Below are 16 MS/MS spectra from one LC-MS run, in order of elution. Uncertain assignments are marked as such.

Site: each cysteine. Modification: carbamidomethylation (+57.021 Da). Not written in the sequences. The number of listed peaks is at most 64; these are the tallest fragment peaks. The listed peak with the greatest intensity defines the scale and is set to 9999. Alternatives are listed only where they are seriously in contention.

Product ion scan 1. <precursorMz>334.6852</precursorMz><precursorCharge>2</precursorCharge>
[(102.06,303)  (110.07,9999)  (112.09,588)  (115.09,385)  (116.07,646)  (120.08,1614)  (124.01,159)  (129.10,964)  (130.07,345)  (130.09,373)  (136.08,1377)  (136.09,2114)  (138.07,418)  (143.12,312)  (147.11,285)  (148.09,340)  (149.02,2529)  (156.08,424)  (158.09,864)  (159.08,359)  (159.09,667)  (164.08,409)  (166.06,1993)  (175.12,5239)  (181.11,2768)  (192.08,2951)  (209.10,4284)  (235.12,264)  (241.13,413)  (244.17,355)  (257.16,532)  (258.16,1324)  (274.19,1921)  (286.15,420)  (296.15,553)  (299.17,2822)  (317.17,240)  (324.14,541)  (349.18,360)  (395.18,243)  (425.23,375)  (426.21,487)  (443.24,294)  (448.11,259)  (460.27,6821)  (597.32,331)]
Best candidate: no confident match

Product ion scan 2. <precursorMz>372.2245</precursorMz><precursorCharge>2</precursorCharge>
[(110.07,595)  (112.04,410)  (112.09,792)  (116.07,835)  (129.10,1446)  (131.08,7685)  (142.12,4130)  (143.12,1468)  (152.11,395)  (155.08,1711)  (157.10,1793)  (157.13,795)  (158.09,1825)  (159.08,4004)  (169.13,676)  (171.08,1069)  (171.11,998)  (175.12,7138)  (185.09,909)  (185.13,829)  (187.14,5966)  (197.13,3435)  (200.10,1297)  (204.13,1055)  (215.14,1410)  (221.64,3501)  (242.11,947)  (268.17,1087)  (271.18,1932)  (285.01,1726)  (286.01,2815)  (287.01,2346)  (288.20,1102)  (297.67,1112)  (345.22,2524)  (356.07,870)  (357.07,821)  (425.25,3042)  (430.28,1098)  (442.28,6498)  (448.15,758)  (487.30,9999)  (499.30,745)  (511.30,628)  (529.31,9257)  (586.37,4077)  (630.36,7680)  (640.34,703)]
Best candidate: TLSPGLR, good, 85%
Peak labels: 529.31 y5, 175.12 y1, 442.28 y4, 187.14 a2, 221.64 y4++, 197.13 b2-H2O, 425.25 y4-NH3, 345.22 y3, 271.18 y2-NH3, 158.09 y1-NH3, 157.10 int. SP-CO, 155.08 int. PG, 143.12 int. GL-CO, 215.14 b2, 288.20 y2, 268.17 int. PGL, 171.11 int. GL, 242.11 int. SPG, 185.09 int. SP, 112.09 Imm-R-NH3, 511.30 y5-H2O

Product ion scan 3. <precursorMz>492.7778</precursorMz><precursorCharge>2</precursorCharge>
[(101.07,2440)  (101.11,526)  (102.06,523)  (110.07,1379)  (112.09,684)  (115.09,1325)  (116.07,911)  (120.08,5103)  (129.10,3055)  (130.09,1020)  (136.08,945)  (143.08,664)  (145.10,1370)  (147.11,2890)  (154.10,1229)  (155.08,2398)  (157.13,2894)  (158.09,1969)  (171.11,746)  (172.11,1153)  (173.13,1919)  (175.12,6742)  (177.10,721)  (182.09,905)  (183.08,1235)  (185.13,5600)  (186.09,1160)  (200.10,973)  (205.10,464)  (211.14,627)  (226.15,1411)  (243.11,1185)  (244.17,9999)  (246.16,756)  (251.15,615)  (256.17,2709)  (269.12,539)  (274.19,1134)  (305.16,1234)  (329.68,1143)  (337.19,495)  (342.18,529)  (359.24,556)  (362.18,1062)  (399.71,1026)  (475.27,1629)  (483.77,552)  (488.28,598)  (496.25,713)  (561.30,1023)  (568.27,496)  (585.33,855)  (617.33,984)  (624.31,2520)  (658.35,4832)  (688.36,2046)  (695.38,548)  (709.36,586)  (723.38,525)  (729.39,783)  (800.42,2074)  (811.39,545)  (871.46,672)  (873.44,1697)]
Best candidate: unassigned

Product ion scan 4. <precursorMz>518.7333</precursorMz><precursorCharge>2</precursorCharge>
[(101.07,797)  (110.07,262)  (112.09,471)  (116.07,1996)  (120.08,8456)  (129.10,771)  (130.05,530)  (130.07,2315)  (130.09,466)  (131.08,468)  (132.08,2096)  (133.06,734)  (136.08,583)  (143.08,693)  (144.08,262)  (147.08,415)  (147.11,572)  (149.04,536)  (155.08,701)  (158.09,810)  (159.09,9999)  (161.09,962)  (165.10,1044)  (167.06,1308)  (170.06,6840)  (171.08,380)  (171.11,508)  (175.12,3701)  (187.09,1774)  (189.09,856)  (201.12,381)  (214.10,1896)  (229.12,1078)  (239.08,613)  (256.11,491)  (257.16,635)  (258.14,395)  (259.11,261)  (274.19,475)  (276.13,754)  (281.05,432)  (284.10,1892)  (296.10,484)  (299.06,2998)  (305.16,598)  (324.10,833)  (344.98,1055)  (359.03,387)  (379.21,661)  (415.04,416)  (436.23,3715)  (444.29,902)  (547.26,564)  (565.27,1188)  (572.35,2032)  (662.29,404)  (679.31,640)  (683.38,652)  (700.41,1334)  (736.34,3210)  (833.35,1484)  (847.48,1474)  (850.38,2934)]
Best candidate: WNGNEGGFR, firm, 99%
Peak labels: 159.09 Imm-W, 120.08 Imm-F, 436.23 y4, 175.12 y1, 736.34 y7, 850.38 y8, 284.10 b2-NH3, 833.35 y8-NH3, 565.27 y5, 158.09 y1-NH3, 379.21 y3, 679.31 y6, 305.16 y2-NH3, 547.26 y5-H2O, 112.09 Imm-R-NH3, 662.29 y6-NH3

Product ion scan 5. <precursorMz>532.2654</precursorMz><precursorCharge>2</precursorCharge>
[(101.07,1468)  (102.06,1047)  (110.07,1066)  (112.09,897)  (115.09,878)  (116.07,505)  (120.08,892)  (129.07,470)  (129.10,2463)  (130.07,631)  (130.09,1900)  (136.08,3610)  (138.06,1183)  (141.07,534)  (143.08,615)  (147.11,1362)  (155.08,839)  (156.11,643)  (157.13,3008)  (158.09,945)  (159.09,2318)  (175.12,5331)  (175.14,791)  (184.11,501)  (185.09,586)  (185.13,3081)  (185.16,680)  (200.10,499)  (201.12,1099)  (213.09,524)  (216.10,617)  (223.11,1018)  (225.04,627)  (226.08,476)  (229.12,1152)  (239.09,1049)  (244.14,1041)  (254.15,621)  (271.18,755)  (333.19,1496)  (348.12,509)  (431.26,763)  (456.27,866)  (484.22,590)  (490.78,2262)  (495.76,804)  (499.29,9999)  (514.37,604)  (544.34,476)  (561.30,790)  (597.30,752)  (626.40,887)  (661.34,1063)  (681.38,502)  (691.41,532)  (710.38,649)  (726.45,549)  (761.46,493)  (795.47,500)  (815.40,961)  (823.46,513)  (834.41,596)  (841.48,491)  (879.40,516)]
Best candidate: LAAM[Oxidation]EAQWK, fair, 70%
Peak labels: 185.13 b2, 157.13 a2, 129.10 y1-H2O, 159.09 Imm-W, 130.09 y1-NH3, 333.19 y2, 101.07 Imm-Q, 147.11 y1, 661.34 y5, 102.06 Imm-E, 815.40 y7-CH4SO, 879.40 y7

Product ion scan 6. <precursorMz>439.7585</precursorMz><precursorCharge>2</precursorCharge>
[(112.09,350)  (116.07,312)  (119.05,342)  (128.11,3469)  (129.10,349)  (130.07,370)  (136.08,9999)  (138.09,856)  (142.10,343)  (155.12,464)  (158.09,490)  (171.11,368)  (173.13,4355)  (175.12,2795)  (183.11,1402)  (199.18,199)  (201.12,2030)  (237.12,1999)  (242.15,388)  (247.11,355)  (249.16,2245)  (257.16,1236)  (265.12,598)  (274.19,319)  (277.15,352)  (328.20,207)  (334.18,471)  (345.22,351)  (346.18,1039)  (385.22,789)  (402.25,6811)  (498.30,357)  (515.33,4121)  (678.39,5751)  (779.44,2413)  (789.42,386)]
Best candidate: unidentified

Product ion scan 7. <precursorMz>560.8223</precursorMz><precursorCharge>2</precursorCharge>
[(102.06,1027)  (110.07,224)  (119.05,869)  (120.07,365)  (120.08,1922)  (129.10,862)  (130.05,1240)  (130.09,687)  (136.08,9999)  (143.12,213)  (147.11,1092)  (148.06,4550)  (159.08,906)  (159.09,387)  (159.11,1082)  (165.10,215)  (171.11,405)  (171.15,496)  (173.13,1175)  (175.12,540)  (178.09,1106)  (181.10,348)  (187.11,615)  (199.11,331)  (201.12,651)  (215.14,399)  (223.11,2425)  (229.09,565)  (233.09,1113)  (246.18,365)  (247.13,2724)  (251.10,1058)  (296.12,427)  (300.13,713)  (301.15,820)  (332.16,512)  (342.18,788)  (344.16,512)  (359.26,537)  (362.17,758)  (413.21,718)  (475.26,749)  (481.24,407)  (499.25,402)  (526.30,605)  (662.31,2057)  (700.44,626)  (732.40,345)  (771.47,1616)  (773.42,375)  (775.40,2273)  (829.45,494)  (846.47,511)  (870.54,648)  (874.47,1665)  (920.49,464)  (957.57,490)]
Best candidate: YSVANNLLVK, firm, 98%
Peak labels: 136.08 Imm-Y, 223.11 a2, 771.47 y7, 233.09 b2-H2O, 147.11 y1, 251.10 b2, 129.10 y1-H2O, 342.18 int. NNL, 413.21 int. ANNL, 300.13 int. ANN, 130.09 y1-NH3, 870.54 y8, 700.44 y6, 359.26 y3, 332.16 b3-H2O, 957.57 y9, 246.18 y2

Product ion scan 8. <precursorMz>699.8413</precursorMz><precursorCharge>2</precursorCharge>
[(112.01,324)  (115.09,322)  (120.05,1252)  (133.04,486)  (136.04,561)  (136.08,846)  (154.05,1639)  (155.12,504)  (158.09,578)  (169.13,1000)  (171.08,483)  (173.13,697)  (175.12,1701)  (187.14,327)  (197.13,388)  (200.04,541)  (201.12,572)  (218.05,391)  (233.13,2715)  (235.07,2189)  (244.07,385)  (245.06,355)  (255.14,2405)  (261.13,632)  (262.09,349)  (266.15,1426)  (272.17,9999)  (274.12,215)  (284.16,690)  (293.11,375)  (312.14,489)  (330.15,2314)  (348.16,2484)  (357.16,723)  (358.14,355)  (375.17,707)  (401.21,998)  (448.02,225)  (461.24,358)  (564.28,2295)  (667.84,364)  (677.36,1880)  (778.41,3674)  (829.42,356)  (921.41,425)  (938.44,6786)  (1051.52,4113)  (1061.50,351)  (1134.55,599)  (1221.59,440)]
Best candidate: none found

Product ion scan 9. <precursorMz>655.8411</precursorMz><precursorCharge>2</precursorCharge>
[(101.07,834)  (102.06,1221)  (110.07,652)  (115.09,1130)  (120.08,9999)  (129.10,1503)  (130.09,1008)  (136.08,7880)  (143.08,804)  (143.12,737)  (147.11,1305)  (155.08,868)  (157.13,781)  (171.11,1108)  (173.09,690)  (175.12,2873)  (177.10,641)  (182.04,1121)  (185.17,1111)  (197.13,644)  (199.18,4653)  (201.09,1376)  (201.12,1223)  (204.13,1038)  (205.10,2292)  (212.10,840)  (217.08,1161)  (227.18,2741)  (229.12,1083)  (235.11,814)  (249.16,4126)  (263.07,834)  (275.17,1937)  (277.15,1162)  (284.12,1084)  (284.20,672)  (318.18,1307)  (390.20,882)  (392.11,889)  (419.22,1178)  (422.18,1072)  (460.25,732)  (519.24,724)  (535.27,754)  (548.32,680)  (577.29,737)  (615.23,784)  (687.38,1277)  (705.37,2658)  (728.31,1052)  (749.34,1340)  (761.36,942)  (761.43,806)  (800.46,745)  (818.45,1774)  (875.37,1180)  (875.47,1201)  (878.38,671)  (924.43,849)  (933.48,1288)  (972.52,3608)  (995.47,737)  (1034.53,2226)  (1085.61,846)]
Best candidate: IYTDLGLLSCR, good, 95%
Peak labels: 136.08 Imm-Y, 249.16 a2, 175.12 y1, 705.37 y6, 1034.53 y9, 818.45 y7, 933.48 y8, 277.15 b2, 422.18 y3, 535.27 y4, 284.20 int. LGL

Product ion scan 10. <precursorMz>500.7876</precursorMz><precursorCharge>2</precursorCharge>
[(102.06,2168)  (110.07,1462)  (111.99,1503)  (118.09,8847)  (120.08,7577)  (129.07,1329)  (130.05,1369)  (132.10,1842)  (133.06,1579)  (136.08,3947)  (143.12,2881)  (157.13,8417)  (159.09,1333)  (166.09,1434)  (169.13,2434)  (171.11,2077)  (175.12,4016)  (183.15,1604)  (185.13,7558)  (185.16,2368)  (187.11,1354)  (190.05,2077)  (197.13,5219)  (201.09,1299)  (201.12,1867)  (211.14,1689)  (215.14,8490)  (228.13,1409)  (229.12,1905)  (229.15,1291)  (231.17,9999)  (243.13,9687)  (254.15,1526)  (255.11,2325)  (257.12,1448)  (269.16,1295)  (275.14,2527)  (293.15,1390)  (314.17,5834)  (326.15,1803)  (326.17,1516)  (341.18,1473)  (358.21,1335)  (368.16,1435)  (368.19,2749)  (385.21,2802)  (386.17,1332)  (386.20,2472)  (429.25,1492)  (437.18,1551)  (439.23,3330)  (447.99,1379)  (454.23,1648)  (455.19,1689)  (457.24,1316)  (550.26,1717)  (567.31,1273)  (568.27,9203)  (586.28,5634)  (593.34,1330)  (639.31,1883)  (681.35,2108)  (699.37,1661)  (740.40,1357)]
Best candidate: IEAAGGSIALV, good, 90%
Peak labels: 231.17 y2, 243.13 b2, 568.27 b7-H2O, 118.09 y1, 215.14 a2, 314.17 b3, 586.28 b7, 385.21 b4, 102.06 Imm-E, 681.35 b8-H2O, 699.37 b8, 257.12 int. AAGG

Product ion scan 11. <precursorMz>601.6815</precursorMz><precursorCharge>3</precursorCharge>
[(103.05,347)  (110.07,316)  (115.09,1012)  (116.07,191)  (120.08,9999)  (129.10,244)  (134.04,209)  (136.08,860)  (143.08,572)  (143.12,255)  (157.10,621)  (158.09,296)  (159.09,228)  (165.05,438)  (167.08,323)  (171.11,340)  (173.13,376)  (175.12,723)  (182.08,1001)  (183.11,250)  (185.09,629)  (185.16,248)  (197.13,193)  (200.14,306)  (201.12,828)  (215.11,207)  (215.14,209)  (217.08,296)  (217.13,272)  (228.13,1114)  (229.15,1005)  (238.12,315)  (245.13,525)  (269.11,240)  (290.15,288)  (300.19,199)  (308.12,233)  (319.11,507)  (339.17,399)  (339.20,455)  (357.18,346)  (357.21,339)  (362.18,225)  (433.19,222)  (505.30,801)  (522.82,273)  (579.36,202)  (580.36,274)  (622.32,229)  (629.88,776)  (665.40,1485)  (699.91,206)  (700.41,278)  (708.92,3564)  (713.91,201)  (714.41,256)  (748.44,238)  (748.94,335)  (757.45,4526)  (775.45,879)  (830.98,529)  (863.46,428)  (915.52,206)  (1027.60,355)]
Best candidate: no reliable match

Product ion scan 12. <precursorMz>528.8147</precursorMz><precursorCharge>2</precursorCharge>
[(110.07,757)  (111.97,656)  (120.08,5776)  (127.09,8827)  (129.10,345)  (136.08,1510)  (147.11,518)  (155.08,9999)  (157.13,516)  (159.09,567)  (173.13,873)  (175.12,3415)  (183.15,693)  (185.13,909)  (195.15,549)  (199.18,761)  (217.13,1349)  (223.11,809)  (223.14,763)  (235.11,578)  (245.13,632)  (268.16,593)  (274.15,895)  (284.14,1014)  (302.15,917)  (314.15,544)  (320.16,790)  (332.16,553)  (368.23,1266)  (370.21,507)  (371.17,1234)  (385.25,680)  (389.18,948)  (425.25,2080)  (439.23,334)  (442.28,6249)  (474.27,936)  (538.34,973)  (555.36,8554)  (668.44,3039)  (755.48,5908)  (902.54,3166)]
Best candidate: not identified

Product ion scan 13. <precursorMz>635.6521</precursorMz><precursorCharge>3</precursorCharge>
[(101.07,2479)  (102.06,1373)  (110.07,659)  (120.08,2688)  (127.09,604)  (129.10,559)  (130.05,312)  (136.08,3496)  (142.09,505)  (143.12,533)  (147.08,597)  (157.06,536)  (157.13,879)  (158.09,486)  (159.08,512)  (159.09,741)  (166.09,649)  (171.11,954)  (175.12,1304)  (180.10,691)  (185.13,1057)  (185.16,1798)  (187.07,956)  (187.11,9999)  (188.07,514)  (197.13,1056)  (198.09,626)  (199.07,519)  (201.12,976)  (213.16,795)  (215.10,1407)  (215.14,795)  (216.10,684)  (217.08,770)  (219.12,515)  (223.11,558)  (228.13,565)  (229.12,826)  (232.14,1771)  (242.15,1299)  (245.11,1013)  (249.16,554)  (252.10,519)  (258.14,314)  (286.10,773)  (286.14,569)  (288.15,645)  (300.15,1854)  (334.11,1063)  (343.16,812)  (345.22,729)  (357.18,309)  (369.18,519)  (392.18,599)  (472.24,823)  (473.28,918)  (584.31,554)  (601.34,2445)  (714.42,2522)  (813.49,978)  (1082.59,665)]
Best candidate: DVQSSEIGEM[Oxidation]VLQQIGR, firm, 99%
Peak labels: 187.11 a2, 714.42 y6, 101.07 Imm-Q, 601.34 y5, 300.15 int. EIG, 232.14 y2, 215.10 b2, 102.06 Imm-E, 175.12 y1, 334.11 int. GEM[Oxidation], 813.49 y7, 473.28 y4, 343.16 b3, 345.22 y3, 1082.59 y10-CH4SO, 584.31 y5-NH3, 158.09 y1-NH3

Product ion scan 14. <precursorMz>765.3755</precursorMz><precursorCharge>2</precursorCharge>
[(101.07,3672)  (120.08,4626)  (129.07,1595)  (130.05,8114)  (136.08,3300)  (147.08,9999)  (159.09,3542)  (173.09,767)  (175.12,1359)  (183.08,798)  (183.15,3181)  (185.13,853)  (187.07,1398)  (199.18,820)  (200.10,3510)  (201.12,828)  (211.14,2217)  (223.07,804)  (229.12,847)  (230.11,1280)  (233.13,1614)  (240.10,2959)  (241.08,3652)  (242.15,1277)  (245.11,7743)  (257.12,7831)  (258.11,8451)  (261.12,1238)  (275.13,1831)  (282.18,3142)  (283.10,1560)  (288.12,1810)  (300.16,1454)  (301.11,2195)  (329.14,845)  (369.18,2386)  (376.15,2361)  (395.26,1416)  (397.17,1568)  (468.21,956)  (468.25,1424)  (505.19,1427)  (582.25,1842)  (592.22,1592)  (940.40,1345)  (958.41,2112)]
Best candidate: no reliable match

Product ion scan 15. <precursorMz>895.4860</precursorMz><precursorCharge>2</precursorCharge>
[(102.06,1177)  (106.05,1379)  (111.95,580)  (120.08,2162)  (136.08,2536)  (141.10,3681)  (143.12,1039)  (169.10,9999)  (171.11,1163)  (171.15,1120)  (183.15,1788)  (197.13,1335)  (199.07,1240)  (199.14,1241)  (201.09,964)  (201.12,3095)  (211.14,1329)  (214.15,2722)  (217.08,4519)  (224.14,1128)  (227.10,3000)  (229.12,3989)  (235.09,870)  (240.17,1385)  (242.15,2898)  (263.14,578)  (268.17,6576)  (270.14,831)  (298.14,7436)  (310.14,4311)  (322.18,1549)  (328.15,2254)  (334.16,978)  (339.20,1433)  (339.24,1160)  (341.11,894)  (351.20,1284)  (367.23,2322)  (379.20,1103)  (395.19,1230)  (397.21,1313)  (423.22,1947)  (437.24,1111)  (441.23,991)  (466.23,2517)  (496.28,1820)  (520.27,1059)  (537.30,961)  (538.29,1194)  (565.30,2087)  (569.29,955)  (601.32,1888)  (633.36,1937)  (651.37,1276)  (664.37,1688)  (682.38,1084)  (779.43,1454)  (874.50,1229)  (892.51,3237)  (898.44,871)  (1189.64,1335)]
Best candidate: QLPLPETIPAEPAVVES, good, 85%
Peak labels: 298.14 int. PAE, 268.17 int. PAV, 217.08 y2-H2O, 310.14 int. PET-H2O, 892.51 b8, 242.15 b2, 214.15 a2, 466.23 int. PAEPA, 367.23 int. PAVV, 328.15 int. PET, 565.30 int. PAEPAV, 601.32 y6, 496.28 int. PAVVE, 322.18 b3-NH3, 779.43 b7, 339.20 b3, 106.05 y1, 1189.64 b11, 397.21 int. EPAV, 651.37 int. PLPETI, 395.19 int. PAEP, 874.50 b8-H2O, 538.29 int. PLPET, 102.06 Imm-E, 224.14 b2-H2O, 437.24 int. PLPE, 441.23 int. LPET, 334.16 y3, 898.44 y9, 235.09 y2

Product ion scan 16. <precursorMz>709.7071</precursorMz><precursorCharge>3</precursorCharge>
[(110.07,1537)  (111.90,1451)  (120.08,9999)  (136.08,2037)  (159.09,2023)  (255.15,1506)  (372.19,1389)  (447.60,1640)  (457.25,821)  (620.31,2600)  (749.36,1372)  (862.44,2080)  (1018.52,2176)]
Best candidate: [Gln->pyro-Glu]-QLFLWTVTHGVIEYGQPR, good, 90%
Peak labels: 120.08 Imm-F, 620.31 y5, 1018.52 y9, 862.44 y7, 136.08 Imm-Y, 159.09 Imm-W, 110.07 Imm-H, 255.15 y2-NH3, 372.19 b3, 749.36 y6, 457.25 y4

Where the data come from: Sample source (organism): Synechococcus elongatus PCC 7942 = FACHB-805. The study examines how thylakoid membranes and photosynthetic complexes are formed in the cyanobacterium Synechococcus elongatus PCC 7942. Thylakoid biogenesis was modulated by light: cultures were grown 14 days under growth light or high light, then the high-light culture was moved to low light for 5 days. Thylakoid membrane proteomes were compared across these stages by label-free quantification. Isolated thylakoid membranes digested in-solution with trypsin (Rapigest, ammonium bicarbonate), C18 StageTip desalting; nanoLC-MS/MS on a Q Exactive in data-dependent top-10 mode; label-free quantification in Progenesis QI. The sample: strain: PCC 7942; material: isolated thylakoid membranes; genotype: wild type; medium: BG11; treatment: growth light (40 µmol photons m-2 s-1); time: 14 days. The protein sample was treated with trypsin for digestion. These spectra were measured on Q Exactive.